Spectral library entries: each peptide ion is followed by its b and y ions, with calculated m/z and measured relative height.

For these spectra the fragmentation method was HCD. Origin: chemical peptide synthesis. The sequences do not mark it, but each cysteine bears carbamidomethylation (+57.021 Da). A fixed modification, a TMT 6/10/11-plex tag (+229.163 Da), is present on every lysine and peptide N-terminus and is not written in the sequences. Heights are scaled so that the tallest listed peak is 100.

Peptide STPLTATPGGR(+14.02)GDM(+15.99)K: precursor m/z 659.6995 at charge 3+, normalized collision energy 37
317.202 66 b1
376.276 25 y1
418.250 100 b2
523.311 17 y2
538.790 10 y8(2+)
589.313 4 y9(2+)
624.832 6 y10(2+)
628.387 46 b4
641.869 15 b11(2+)
670.380 3 b12(2+)
675.356 10 y11(2+)
695.360 12 y4
727.894 60 b13(2+)
729.434 25 b5
731.898 3 y12(2+)
780.424 30 y13(2+)
800.472 37 b6
830.948 5 y14(2+)
901.519 37 b7
1055.593 3 b9
1076.572 4 y8
1112.615 3 b10

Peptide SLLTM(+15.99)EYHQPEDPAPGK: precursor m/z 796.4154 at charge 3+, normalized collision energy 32
265.679 5 y3(2+)
376.276 11 y1
430.286 5 b2
433.297 3 y2
520.285 6 y8(2+)
530.350 65 y3
543.370 6 b3
584.314 3 y9(2+)
601.387 5 y4
610.813 40 b8(2+)
644.418 4 b4
652.843 7 y10(2+)
674.842 82 b9(2+)
698.440 100 y5
787.890 8 b11(2+)
845.403 34 b12(2+)
920.496 13 b6
929.448 5 b14(2+)
942.509 4 y7
1039.562 70 y8
1083.559 16 b7
1167.621 4 y9
1220.618 6 b8

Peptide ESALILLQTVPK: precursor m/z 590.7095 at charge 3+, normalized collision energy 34
237.168 5 y2(2+)
376.276 9 y1
473.328 100 y2
517.282 4 b3
572.397 7 y3
630.366 21 b4
673.445 8 y4
743.450 43 b5
801.503 5 y5
856.534 37 b6
969.618 12 b7

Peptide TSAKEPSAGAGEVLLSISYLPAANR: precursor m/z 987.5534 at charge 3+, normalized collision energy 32
175.119 7 y1
289.162 2 y2
331.218 5 b1
360.199 2 y3
418.250 2 b2
423.776 3 b4(2+)
431.236 2 y4
488.297 24 b5(2+)
489.287 3 b3
528.289 40 y5
536.824 3 b6(2+)
546.296 1 y10(2+)
580.340 11 b7(2+)
615.858 14 b8(2+)
641.373 13 y6
644.369 14 b9(2+)
679.888 19 b10(2+)
708.398 13 b11(2+)
772.920 94 b12(2+)
804.436 17 y7
822.454 100 b13(2+)
846.545 2 b4
865.975 1 y17(2+)
878.996 91 b14(2+)
891.468 47 y8
935.538 48 b15(2+)
975.588 9 b5
979.054 26 b16(2+)
993.536 1 y20(2+)
1004.552 21 y9
1035.596 4 b17(2+)
1079.112 10 b18(2+)
1091.584 49 y10
1159.672 1 b7
1160.644 3 b19(2+)
1204.668 28 y11
1217.186 8 b20(2+)
1230.709 2 b8
1236.687 1 y22(2+)
1287.731 2 b9
1315.721 3 y24(2+)
1317.753 20 y12
1358.768 1 b10
1393.771 2 b24(2+)
1416.821 7 y13
1544.832 3 b12
1545.864 3 y14
1602.885 4 y15
1643.901 2 b13
1673.922 1 y16
1730.944 3 y17
1986.065 3 y20

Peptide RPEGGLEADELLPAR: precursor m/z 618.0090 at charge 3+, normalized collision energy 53
172.108 4 y3(2+)
175.119 100 y1
193.639 4 b1(2+)
242.166 2 b2(2+)
246.156 11 y2
306.687 16 b3(2+)
335.198 6 b4(2+)
343.209 58 y3
349.713 25 y6(2+)
363.708 24 b5(2+)
386.271 25 b1
420.250 14 b6(2+)
456.293 21 y4
484.772 38 b7(2+)
520.290 11 b8(2+)
569.377 22 y5
577.804 59 b9(2+)
612.367 7 b3
642.325 3 b10(2+)
669.388 6 b4
698.420 26 y6
726.410 15 b5
813.446 7 y7
839.494 6 b6
884.484 5 y8
968.536 8 b7
1013.526 3 y9
1154.600 17 b9

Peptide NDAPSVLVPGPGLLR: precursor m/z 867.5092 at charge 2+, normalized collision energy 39
175.119 27 y1
288.203 3 y2
344.213 20 b1
401.287 1 y3
459.240 100 b2
530.277 28 b3
554.348 2 y11(2+)
555.361 6 y5
612.383 2 y6
627.330 3 b4
709.436 22 y7
714.362 16 b5
808.504 5 y8
813.430 18 b6
921.588 4 y9
926.514 14 b7
1020.656 1 y10
1025.583 4 b8
1107.688 2 y11
1204.741 8 y12
1275.778 7 y13

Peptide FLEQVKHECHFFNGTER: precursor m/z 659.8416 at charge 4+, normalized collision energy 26
175.119 37 y1
304.162 3 y2
377.239 9 b1
447.608 23 b7(3+)
462.231 17 y4
490.323 9 b2
490.622 25 b8(3+)
504.238 17 y8(2+)
543.966 37 b9(3+)
576.274 39 y5
584.254 13 y9(2+)
589.652 60 b10(3+)
597.625 3 y12(3+)
602.379 69 b6(2+)
619.365 18 b3
638.675 40 b11(3+)
648.775 3 y10(2+)
670.908 42 b7(2+)
687.698 8 b12(3+)
717.304 5 y11(2+)
723.342 100 y6
725.712 7 b13(3+)
735.429 55 b8(2+)
744.719 5 b14(3+)
747.424 21 b4
754.043 7 y16(3+)
815.445 33 b9(2+)
821.416 13 b16(3+)
846.492 9 b5
870.410 78 y7
883.974 12 b10(2+)
895.933 11 y12(2+)
945.468 4 y13(2+)
1007.469 19 y8
1009.497 3 y14(2+)
1167.500 19 y9
1296.543 9 y10
1433.602 3 y11

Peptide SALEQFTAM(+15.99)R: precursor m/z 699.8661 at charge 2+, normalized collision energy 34
175.119 91 y1
317.202 64 b1
322.154 5 y2
388.239 56 b2
393.191 5 y3
494.239 3 y4
501.323 64 b3
630.366 100 b4
641.308 6 y5
758.425 82 b5
769.366 16 y6
898.409 6 y7
905.493 41 b6
1006.541 32 b7
1011.493 6 y8
1077.578 22 b8
1082.530 7 y9

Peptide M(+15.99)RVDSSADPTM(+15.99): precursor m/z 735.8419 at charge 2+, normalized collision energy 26
166.053 5 y1
267.101 2 y2
364.154 28 y3
479.181 2 y4
496.755 1 b7(2+)
554.269 100 b8(2+)
602.795 2 b9(2+)
653.319 9 b10(2+)
724.282 6 y7
747.402 8 b4
992.503 3 b7
1107.530 32 b8
1305.631 3 b10

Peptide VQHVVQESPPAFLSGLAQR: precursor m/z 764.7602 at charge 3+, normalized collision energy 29
175.119 1 y1
297.682 8 b3(2+)
347.216 16 b4(2+)
396.750 13 b5(2+)
460.779 22 b6(2+)
525.301 23 b7(2+)
530.301 2 y10(2+)
544.320 2 y5
568.817 35 b8(2+)
578.827 100 y11(2+)
594.356 12 b3
617.343 12 b9(2+)
622.343 3 y12(2+)
631.352 8 y6
693.424 16 b4
701.388 7 b11(2+)
744.436 7 y7
774.922 2 b12(2+)
792.493 17 b5
891.505 9 y8
920.552 2 b6
1049.594 6 b7
1059.595 34 y10
1136.626 23 b8
1156.647 43 y11
1243.679 13 y12
1372.722 10 y13
1500.781 3 y14

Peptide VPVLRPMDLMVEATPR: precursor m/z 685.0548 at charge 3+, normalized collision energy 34
175.119 10 y1
272.172 12 y2
329.239 89 b1
373.219 3 y3
397.776 43 b5(2+)
444.257 34 y4
511.823 1 b7(2+)
525.360 17 b3
569.336 83 b8(2+)
573.299 10 y5
625.878 8 b9(2+)
630.310 5 y11(2+)
638.444 8 b4
672.367 12 y6
691.398 18 b10(2+)
708.360 1 y12(2+)
740.933 14 b11(2+)
764.902 2 y13(2+)
803.408 9 y7
805.454 36 b12(2+)
814.437 1 y14(2+)
840.973 18 b13(2+)
862.963 100 y15(2+)
891.496 10 b14(2+)
916.492 37 y8
940.023 2 b15(2+)
1031.519 5 y9
1162.559 2 y10
1259.612 19 y11